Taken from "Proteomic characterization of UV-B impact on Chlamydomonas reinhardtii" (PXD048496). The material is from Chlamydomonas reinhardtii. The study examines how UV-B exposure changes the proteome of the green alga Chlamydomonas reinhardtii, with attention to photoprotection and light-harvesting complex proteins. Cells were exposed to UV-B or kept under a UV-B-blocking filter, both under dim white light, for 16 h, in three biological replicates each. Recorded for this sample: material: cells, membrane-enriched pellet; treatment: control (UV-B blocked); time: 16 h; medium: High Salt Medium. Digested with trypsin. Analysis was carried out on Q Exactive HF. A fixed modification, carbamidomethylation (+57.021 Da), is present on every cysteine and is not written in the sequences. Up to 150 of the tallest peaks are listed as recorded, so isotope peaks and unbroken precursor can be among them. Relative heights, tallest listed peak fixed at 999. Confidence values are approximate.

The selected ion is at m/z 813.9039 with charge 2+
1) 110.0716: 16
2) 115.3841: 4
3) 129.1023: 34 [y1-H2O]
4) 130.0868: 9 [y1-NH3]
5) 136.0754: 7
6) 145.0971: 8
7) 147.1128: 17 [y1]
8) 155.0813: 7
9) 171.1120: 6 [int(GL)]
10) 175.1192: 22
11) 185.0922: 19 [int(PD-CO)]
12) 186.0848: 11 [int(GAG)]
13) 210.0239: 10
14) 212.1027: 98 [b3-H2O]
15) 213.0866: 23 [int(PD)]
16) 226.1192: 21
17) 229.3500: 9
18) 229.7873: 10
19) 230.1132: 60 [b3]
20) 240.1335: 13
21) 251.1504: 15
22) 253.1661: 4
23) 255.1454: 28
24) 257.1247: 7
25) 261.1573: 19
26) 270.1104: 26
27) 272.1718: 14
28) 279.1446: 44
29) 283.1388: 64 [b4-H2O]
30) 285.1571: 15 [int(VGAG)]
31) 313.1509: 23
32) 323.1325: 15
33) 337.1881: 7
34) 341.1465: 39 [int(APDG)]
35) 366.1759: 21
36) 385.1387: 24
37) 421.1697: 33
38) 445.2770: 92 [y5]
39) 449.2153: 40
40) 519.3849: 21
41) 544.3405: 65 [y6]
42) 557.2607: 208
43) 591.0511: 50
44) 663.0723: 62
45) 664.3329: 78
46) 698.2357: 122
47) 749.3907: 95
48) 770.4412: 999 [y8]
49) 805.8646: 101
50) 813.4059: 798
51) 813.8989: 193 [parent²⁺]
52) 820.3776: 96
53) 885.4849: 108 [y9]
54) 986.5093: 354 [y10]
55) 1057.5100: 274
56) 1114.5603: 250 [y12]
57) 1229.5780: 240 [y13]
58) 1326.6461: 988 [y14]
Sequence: GATAPDGATDPEVGAGLK
Conf.: very strong, 99%
Formula: C68H111N19O27
Error: +2.2 ppm
Intensity explained: 61%
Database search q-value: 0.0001
From protein: Uncharacterized protein (CHLRE_06g292400v5, A8JFN5)
Order not fixed by the main ion series: G1-T3, G7-A8, P11-E12, G14-L17